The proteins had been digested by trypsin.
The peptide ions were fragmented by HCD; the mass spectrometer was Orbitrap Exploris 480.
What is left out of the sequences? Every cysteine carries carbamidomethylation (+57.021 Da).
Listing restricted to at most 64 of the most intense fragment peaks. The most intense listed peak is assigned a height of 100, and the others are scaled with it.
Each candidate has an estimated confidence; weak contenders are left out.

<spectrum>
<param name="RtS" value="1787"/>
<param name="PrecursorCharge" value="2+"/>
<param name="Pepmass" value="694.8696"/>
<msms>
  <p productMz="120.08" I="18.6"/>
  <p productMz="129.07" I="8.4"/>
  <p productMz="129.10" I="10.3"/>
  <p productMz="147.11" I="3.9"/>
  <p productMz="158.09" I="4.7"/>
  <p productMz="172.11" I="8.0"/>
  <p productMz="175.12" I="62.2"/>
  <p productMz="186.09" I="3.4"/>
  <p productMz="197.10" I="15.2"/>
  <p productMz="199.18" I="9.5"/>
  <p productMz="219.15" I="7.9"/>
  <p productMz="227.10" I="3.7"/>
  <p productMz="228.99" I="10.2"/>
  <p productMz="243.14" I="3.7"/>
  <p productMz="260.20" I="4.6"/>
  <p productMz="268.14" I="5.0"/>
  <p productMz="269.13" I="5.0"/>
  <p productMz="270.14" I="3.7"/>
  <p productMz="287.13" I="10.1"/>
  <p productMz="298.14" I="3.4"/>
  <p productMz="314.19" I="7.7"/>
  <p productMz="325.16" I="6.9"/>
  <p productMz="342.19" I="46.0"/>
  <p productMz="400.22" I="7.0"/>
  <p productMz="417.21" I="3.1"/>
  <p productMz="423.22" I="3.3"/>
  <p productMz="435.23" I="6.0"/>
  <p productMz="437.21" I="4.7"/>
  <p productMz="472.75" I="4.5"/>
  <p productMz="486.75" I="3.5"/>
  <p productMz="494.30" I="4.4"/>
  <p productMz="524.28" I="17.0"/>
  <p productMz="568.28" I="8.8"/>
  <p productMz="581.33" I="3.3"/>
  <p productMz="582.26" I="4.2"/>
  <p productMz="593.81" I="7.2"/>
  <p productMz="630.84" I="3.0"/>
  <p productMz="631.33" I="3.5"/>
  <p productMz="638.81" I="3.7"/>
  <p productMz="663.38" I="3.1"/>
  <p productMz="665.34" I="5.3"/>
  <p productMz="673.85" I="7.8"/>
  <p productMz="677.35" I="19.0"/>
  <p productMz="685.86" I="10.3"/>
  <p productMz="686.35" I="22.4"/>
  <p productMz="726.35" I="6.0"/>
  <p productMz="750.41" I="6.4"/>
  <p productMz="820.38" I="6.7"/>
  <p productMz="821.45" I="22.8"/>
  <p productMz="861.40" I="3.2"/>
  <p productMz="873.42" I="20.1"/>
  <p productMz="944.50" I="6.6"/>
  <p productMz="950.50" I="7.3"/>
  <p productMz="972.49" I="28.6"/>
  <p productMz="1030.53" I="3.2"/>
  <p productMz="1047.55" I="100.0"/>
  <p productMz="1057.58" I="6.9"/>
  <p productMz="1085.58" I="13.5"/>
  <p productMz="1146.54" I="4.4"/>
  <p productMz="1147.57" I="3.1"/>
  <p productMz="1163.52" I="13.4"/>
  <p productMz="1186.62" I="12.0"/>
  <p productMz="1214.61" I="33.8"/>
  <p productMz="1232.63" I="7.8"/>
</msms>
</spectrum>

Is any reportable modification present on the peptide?
Nope.

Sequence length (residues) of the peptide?
Residue count: 13.

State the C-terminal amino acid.
The residue is arginine (R).

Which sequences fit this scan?
1. GAGRPEASFVIER (99%)

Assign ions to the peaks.
1047.55	y9
175.12	y1
342.19	b4
1214.61	b12
972.49	b10
821.45	y7
686.35	prec-NH3 2+
873.42	b9
120.08	immonium F
524.28	y9 2+
1085.58	b11
1186.62	y10-NH3
685.86	prec-H2O 2+
287.13	y2-NH3
568.28	b6
129.07	b2
314.19	a4
950.50	y8
593.81	y10-NH3 2+
400.22	y3-NH3
325.16	b4-NH3
1057.58	a11
944.50	a10
750.41	y6
726.35	b8
158.09	a3
437.21	b9 2+
227.10	internal PE
243.14	internal IE
486.75	b10 2+
186.09	b3
298.14	internal PEA
1030.53	y9-NH3
663.38	y5
630.84	y11 2+

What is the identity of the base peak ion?
The peak at m/z 1047.55 is y9: the last 9 residues (PEASFVIER), charge 1+.

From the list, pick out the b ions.
b2, b3, b4, b6, b8, b9, b10, b11 and b12.

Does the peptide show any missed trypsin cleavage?
It has none.

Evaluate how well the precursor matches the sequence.
Calc. m/z 694.8677, error +2.8 ppm.